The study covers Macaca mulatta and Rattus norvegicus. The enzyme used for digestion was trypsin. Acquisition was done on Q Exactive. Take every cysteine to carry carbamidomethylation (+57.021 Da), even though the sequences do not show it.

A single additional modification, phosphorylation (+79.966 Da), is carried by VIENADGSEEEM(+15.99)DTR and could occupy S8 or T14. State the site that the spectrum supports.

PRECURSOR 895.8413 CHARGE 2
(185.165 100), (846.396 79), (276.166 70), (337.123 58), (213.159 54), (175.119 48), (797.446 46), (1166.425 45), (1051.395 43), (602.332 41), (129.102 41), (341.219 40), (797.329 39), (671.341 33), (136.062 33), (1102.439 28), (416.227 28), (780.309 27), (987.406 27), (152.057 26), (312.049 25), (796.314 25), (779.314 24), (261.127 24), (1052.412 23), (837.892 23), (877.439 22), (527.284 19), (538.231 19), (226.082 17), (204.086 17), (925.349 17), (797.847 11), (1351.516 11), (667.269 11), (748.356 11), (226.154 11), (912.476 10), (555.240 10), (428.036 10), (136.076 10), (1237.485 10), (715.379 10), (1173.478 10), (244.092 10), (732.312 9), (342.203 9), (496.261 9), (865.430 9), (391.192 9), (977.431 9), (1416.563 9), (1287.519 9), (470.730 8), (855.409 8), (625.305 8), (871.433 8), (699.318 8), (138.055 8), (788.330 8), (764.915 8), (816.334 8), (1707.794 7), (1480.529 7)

VIENADGS(+79.97)EEEM(+15.99)DTR, with S8 as the site. y2+ at 276.166, y4+ at 538.231 and y6+ at 796.314 can be matched with the modification on S8, but not with it on T14.

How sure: 99%
Peak labels: 175.119: y1+; 276.166: y2+; 391.192: y3+; 538.231: y4+; 667.269: y5+; 796.314: y6+; 925.349: y7+; 213.159: b2+; 342.203: b3+; 527.284: b5+; 699.318: b7+; 732.312: y6-CH4SO+; 1051.395: y9-H3PO4+; 1166.425: y10-H3PO4+; 1237.485: y11-H3PO4+; 1351.516: y12-H3PO4+; 1480.529: y13-H3PO4+; 797.329: y14-H3PO4++; 185.165: a2+; 244.092: internal ADG